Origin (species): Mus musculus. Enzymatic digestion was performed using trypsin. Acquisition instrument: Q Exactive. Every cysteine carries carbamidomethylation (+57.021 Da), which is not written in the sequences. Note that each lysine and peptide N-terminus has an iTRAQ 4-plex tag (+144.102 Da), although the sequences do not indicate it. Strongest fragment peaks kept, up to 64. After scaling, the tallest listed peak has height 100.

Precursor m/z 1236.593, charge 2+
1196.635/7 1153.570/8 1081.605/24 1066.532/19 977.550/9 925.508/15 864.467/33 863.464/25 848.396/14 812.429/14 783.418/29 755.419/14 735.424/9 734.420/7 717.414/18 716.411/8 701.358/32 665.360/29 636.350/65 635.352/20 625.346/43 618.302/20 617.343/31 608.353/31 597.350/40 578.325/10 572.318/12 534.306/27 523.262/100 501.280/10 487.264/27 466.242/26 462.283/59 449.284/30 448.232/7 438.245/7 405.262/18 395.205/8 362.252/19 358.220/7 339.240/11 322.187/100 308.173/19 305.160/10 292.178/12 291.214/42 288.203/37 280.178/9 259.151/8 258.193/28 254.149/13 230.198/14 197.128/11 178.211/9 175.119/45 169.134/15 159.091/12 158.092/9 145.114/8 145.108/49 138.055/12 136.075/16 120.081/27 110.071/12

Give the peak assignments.
y1 +R 175.12, y2 +F 322.19, y9 1066.53, y10 +S 1153.57, b1 +Y 308.17, b2 +S 395.21, b3 +A 466.24, b4 +G 523.26, b5 +L 636.35, b6 +F 783.42, y1-NH3 158.09, y2-NH3 305.16, b3-H2O 448.23, b7-H2O 864.47, a1 280.18, a3 438.25, a5 608.35, a6 755.42, immonium F 120.08, immonium Y 136.08, intact tag 145.11

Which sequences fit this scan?
- YSAGLFVCNYSPTGNFLDFR (99%)

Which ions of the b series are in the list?
b1, b2, b3, b4, b5 and b6.

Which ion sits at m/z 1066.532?
The m/z 1066.532 peak is y9, meaning the last 9 residues (PTGNFLDFR), charge 1+.